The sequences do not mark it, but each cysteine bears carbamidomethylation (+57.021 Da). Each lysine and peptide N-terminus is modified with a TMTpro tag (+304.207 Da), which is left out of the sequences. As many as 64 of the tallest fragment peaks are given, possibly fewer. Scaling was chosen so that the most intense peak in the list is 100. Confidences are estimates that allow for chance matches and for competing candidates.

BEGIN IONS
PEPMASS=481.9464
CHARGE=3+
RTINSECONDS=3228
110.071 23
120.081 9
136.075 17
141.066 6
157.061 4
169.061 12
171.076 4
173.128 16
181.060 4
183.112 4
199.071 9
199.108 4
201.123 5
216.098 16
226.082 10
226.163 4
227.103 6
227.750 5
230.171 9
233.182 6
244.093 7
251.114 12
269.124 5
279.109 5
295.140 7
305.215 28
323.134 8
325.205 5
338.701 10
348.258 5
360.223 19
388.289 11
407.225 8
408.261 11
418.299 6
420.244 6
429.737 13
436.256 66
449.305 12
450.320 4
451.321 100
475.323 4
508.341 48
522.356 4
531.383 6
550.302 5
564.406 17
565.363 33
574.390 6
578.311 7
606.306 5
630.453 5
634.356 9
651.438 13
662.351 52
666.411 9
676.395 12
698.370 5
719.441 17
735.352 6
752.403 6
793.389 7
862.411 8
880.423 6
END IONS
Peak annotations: 226.163 = y1 2+ | 305.215 = cleaved tag | 408.261 = a1 | 436.256 = b1 | 451.321 = y1 | 564.406 = y2 | 634.356 = a3 | 651.438 = y3 | 662.351 = b3 | 793.389 = b4 | 862.411 = b5-H2O | 880.423 = b5
Sequence: MPEMSIK
Confidence: 0.95
Calculated monoisotopic mass: 1442.8122 Da
Matched intensity: 40%
Backbone bonds with an ion: 5 of 6
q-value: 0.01
Observed mass: 1442.817 Da
Stretches of unproven order: P2-E3

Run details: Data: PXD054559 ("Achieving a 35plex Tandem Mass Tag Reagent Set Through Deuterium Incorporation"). The sample originates from Homo sapiens. Experimental condition: material: cells. The digest was prepared with trypsin. Note that fragmentation was by HCD.